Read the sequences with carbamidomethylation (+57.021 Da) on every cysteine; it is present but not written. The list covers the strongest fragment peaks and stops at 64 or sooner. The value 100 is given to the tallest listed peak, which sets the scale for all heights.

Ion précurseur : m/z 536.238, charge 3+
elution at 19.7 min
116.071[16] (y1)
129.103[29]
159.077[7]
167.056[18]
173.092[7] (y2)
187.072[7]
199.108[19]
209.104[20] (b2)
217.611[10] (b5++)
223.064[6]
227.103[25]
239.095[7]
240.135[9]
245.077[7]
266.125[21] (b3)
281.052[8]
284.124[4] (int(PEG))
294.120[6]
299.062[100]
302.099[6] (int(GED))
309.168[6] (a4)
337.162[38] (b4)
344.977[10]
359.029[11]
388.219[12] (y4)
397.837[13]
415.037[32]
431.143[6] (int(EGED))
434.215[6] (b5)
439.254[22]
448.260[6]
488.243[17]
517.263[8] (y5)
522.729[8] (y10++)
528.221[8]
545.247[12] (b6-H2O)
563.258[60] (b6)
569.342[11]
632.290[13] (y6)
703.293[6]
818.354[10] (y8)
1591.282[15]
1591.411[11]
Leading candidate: AHGAPEPEGEDEKSGP
Chance of being right: 99%
Formula: C66H99N19O28 | Calculated mass: 1605.6907 Da | Source protein: NF-kappa-B inhibitor beta (NFKBIB, Q15653) | Taxon: Homo sapiens | Neutral mass: 1605.692 Da | Order not shown by the fragments: A1-H2, P7-E8, G9-E10, K13-S14

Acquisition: Origin (species): Homo sapiens. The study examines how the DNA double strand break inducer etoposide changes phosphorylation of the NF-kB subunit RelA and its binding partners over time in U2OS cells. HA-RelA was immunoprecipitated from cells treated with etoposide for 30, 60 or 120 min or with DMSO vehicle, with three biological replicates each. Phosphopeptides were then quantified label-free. Recorded for this sample: strain: U2OS; material: cells; genotype: stable HA-RelA expression; treatment: etoposide; dose: 50 µM; time: 60 min; medium: DMEM with 10% FBS; extract: anti-HA RelA immunoprecipitation, TiO2 phosphopeptide enrichment. Proteolytic enzyme: trypsin. Recorded with HCD fragmentation (instrument: Q Exactive HF).